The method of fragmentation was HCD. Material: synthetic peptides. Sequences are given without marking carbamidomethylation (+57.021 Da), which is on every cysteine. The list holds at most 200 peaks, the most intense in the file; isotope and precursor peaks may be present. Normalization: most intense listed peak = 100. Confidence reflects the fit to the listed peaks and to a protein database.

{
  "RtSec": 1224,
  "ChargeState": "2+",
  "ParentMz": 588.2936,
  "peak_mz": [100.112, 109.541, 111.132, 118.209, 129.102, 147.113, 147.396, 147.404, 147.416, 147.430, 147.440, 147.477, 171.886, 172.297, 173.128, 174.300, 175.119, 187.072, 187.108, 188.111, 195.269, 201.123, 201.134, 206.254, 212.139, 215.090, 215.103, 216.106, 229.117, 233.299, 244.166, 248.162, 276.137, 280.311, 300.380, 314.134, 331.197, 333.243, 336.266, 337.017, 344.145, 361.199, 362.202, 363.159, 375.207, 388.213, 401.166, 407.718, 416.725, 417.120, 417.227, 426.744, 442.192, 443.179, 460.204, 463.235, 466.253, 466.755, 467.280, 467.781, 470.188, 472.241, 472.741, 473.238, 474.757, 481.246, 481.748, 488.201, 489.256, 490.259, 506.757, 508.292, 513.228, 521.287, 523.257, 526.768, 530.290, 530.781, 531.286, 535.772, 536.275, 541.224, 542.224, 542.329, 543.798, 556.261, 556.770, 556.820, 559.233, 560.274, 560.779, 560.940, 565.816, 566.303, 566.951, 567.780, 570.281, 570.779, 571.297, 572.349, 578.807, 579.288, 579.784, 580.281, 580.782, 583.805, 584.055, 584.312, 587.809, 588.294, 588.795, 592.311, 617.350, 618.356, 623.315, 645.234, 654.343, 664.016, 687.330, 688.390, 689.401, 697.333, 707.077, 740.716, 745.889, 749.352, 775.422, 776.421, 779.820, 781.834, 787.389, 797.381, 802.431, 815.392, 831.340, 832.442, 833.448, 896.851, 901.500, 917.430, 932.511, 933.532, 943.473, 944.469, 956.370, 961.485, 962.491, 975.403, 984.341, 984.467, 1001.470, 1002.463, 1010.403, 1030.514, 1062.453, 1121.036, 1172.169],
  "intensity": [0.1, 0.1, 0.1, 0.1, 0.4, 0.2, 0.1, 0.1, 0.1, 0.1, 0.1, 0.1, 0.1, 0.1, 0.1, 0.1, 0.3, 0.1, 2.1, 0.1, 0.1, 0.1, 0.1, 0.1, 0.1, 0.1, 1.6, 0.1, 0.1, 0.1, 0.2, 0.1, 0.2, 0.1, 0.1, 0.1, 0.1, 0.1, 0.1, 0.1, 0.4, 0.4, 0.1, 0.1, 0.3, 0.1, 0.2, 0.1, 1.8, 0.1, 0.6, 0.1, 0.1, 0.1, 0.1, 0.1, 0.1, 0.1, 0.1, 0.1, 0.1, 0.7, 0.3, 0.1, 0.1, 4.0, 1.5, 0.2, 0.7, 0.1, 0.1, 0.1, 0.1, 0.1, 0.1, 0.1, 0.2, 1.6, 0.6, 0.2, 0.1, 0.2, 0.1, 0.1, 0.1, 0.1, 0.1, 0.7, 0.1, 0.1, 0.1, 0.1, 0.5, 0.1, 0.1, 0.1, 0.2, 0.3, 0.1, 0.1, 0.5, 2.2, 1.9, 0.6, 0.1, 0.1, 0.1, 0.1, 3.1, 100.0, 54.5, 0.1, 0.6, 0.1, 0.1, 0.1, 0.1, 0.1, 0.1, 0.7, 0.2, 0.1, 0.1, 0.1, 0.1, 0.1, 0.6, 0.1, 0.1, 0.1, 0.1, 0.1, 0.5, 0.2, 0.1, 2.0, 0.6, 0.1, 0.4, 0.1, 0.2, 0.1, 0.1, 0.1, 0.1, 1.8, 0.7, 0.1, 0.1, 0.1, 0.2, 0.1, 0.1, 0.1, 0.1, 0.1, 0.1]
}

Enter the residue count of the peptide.
10 residues long.

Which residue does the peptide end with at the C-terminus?
The residue is arginine (R).

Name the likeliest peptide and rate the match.
DVEGSAKQWR - very strong, 99%

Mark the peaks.
| m/z | ion |
|---|---|
| 175.119 | y1 |
| 361.199 | y2 |
| 489.256 | y3 |
| 617.350 | y4 |
| 688.390 | y5 |
| 775.422 | y6 |
| 388.213 | y6^2+ |
| 832.442 | y7 |
| 416.725 | y7^2+ |
| 961.485 | y8 |
| 481.246 | y8^2+ |
| 530.781 | y9^2+ |
| 215.103 | b2 |
| 344.145 | b3 |
| 401.166 | b4 |
| 488.201 | b5 |
| 559.233 | b6 |
| 687.330 | b7 |
| 815.392 | b8 |
| 1001.470 | b9 |
| 407.718 | y7-H2O^2+ |
| 943.473 | y8-H2O |
| 472.241 | y8-H2O^2+ |
| 470.188 | b5-H2O |
| 541.224 | b6-H2O |
| 797.381 | b8-H2O |
| 187.108 | a2 |
| 460.204 | a5 |
| 787.389 | a8 |
| 579.288 | prec-H2O^2+ |
| 588.294 | prec^2+ |
| 187.072 | internal EG |
| 201.123 | internal VE-CO |
| 229.117 | internal VE |
| 188.111 | a2 13C |
| 216.106 | b2 13C |
| 362.202 | y2 13C |
| 417.227 | y7^2+ 13C |
| 472.741 | y8-H2O^2+ 13C |
| 473.238 | y8-H2O^2+ 13C2 |
| 481.748 | y8^2+ 13C |
| 490.259 | y3 13C |
| 531.286 | y9^2+ 13C |
| 542.224 | b6-H2O 13C |
| 588.795 | prec^2+ 13C |
| 618.356 | y4 13C |
| 776.421 | y6 13C |
| 833.448 | y7 13C |
| 944.469 | y8-H2O 13C |
| 962.491 | y8 13C |

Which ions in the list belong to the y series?
y1, y2, y3, y4, y5, y6, y7, y8 and y9.